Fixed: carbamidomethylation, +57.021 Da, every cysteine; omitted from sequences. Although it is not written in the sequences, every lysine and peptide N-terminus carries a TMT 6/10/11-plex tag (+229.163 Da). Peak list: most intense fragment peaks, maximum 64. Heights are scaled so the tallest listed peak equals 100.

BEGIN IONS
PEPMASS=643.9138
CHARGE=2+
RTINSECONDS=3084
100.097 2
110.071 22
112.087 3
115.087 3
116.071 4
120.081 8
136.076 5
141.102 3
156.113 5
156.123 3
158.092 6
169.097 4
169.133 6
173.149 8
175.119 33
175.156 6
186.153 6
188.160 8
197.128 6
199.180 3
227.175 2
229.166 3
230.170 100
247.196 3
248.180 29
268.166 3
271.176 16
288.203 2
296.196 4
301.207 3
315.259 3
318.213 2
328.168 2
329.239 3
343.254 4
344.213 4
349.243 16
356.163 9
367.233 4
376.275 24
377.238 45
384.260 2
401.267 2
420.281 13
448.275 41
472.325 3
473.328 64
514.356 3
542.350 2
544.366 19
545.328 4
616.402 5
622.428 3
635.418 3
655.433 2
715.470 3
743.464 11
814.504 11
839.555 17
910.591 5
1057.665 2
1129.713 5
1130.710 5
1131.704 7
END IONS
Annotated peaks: {"y(1)+ +K": 376.28, "y(2)+ +P": 473.33, "y(3)+ +A": 544.37, "y(6)+ +PVV": 839.56, "y(6)++": 420.28, "y(7)+ +A": 910.59, "b(1)+ +F": 377.24, "b(2)+ +A": 448.28, "b(3)+ +P": 545.33, "b(5)+ +VV": 743.46, "b(6)+ +A": 814.50, "a(1)+": 349.24, "a(5)+": 715.47, "AP-CO internal": 141.10, "AP internal": 169.10, "PV-CO internal": 169.13, "PV internal": 197.13, "APV internal": 268.17, "PVV internal": 296.20, "APVV internal": 367.23, "imm F": 120.08, "intact tag": 230.17}
Peptide candidates:
* FAPVVAPK (very strong, 99%)
Mods: only the fixed ones
Monoisotopic mass: 1285.8164 Da
Precursor mass error: -2.6 ppm
Backbone bonds with an ion: 6 of 7
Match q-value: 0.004
Protein match: LIM domain containing preferred translocation partner in lipoma (LPP, I3KT78)
Neutral mass: 1285.813 Da

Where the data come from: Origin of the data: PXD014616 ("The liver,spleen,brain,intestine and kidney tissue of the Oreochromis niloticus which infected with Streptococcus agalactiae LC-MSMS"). The sample under study is from Oreochromis niloticus niloticus. The sample: fraction: 10. The digesting enzyme was trypsin. Setup: Q Exactive, HCD.